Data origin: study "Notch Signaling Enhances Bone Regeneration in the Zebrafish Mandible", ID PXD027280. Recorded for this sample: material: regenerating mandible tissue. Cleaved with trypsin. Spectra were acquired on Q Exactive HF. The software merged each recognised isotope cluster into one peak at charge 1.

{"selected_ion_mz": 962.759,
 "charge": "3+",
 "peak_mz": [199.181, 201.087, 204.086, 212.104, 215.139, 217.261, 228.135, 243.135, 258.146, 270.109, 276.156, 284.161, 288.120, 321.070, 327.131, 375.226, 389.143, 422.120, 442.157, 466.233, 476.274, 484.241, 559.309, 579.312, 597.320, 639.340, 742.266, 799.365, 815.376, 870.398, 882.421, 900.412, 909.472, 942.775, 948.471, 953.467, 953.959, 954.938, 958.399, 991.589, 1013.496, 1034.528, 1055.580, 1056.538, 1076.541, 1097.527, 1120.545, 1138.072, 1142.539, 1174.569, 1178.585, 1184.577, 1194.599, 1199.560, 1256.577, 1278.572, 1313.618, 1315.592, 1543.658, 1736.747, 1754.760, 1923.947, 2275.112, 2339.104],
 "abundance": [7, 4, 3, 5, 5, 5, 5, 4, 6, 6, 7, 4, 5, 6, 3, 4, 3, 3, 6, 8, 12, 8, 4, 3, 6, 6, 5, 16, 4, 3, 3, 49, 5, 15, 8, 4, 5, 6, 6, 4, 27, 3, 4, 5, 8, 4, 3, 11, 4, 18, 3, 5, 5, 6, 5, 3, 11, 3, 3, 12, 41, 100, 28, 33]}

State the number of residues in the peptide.
It contains 26 residues.

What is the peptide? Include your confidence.
AESITISWDEPNDDGGGEITC[+57.0215]YTVEK
Match probability: 0.99

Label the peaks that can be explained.
276.156 [y2], 375.226 [y3], 476.274 [y4], 639.340 [y5], 799.365 [y6], 900.412 [y7], 1013.496 [y8], 1142.539 [y9], 1199.560 [y10], 1256.577 [y11], 1313.618 [y12], 1543.658 [y14], 1754.760 [y16], 201.087 [b2], 288.120 [b3], 258.146 [y2-H2O], 1736.747 [y16-H2O], 270.109 [b3-H2O], 484.241 [b5-H2O], 597.320 [b6-H2O], 327.131 [internal PND], 389.143 [internal SWD], 442.157 [internal PNDD]

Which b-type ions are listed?
b2 and b3.

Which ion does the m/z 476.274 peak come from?
m/z 476.274 = y4; the last 4 residues (TVEK), charge 1+.